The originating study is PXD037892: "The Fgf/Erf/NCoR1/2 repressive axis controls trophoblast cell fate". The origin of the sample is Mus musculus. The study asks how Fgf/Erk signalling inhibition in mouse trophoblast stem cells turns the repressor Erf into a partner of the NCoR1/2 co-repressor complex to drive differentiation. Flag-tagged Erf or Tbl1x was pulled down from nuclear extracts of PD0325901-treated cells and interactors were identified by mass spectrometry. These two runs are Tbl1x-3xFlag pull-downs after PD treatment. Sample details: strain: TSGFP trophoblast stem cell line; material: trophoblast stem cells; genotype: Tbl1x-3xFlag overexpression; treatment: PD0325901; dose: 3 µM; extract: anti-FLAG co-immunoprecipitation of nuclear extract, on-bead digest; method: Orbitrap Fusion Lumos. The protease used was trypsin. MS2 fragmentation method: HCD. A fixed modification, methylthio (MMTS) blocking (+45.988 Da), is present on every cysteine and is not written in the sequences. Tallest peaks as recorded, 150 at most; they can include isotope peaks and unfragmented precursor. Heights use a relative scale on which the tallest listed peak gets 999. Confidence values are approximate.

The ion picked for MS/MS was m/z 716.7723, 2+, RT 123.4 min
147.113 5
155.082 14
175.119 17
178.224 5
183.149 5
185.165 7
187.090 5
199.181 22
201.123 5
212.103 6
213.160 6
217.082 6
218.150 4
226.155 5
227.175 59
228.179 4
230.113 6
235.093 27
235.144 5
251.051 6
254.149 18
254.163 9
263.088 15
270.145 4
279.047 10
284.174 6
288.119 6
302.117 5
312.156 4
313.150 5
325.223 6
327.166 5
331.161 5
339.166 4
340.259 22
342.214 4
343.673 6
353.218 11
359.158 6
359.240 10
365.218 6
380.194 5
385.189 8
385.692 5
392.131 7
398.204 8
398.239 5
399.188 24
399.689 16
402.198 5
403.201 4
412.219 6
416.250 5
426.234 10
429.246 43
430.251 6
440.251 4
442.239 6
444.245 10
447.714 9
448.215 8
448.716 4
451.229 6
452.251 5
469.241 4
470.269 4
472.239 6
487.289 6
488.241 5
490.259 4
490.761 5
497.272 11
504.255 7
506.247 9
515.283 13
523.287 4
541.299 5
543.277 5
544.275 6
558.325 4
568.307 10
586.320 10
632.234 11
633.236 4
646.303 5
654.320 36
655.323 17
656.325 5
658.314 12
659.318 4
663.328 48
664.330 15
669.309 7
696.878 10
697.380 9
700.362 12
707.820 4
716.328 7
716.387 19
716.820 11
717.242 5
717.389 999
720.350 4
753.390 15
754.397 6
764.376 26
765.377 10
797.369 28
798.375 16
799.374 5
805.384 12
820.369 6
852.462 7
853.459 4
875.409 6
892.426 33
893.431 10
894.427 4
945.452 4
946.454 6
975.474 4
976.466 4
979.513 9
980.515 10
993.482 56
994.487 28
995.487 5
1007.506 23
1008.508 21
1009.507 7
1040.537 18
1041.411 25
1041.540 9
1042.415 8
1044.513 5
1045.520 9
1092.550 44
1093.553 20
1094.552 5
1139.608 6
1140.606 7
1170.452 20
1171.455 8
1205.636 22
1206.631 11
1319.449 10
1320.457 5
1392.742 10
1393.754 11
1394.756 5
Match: LCECSFNDPNAK - very strong
Theoretical neutral mass: 1431.5291 Da
Mass error: +0.7 ppm
Bond coverage: 9 of 11
Species: Mus musculus
Measured neutral mass: 1431.530 Da
Residues the ladder does not order: C4-S5, P9-N10
Fragment matches:
- y4, 429.246
- a2, 235.093
- y9, 1041.411
- y10, 1170.452
- b2, 263.088
- y7, 805.384
- y6, 658.314
- y11, 1319.449
- y10 iso1, 1171.455
- y9 iso1, 1042.415
- b3, 392.131
- y4-NH3, 412.219
- y5, 544.275
- y4 iso1, 430.251
- y2-NH3, 201.123
- y11 iso1, 1320.457
- y1, 147.113
- y2, 218.150
- y6 iso1, 659.318